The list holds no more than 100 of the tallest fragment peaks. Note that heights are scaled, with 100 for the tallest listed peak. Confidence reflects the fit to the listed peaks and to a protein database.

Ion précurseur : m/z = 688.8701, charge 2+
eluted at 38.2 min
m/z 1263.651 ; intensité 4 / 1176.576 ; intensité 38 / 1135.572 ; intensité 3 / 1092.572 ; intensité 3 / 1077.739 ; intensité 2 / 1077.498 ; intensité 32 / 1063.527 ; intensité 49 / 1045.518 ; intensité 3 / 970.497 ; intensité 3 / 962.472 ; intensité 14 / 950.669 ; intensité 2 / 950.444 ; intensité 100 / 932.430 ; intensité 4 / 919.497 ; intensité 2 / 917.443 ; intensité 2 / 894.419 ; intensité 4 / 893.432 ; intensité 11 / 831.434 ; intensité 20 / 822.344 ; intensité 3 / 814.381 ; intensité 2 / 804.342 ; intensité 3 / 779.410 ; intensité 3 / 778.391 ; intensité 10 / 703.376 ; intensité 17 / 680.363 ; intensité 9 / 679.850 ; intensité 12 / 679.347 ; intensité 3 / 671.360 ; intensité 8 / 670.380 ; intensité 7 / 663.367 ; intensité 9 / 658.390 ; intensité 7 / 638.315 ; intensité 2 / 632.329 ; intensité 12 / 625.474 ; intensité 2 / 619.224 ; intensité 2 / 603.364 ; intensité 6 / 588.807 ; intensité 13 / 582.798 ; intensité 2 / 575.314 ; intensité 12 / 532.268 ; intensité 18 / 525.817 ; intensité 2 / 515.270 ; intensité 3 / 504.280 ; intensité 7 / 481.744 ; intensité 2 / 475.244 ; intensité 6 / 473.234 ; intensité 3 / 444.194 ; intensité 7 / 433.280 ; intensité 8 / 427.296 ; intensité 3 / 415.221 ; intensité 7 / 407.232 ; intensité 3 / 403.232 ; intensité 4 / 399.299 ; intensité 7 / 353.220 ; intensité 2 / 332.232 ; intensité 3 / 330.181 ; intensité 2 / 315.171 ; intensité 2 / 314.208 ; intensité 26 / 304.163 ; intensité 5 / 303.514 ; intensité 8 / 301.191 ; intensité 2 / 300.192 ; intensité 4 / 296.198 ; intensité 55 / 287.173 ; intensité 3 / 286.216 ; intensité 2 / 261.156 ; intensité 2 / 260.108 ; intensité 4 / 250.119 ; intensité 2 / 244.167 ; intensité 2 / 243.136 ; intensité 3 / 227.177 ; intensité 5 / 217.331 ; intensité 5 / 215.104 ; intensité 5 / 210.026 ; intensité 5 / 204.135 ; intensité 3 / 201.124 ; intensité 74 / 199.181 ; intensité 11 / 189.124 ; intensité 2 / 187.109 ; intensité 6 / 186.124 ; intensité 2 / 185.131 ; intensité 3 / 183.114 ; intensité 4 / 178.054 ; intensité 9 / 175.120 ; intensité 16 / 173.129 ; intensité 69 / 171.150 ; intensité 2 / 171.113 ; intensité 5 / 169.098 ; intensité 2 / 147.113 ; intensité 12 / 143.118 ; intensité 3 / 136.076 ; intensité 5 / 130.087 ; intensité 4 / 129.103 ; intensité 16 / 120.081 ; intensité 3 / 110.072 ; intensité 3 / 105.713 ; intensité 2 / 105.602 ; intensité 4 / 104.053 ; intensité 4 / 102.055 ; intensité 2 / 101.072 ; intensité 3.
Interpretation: LSIIGDDTETGKK
Certainty: 98%
Precursor error: +4.5 ppm; Share of listed intensity explained: 61%; Backbone bonds with an ion: 10 of 12; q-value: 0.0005; Source protein: Peptide ABC transporter substrate-binding protein (KB449_21935, A0ABT6TL90); Residues: 410-422; Order taken from the database: T8-E9, G11-K12
Peaks accounted for: 102.055 = immonium E; 129.103 = y1-H2O; 130.087 = y1-NH3; 143.118 = int. IG-CO; 147.113 = y1; 171.113 = int. IG; 173.129 = a2; 183.114 = b2-H2O; 186.124 = int. GK; 199.181 = int. II-CO; 201.124 = b2; 227.177 = int. II; 286.216 = a3; 287.173 = int. TGK; 296.198 = b3-H2O; 314.208 = b3; 332.232 = y3; 399.299 = a4; 427.296 = b4; 433.280 = y4; 532.268 = y10 2+; 588.807 = y11 2+; 632.329 = y12 2+; 663.367 = y6; 679.850 = precursor-H2O 2+; 680.363 = precursor-NH3 2+; 778.391 = y7; 893.432 = y8; 932.430 = y9-H2O; 950.444 = y9; 1045.518 = b10; 1063.527 = y10; 1263.651 = y12

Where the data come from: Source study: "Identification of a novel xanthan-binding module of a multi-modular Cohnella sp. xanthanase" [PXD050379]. In terms of species, the sample is from Cohnella sp. Recorded for this sample: strain: 56 VKM B-36720; genome: JAZDQE000000000; material: culture supernatant (secretome); extract: in-gel tryptic digest. Digested with trypsin. The instrument was Q Exactive HF, and the fragmentation method was HCD.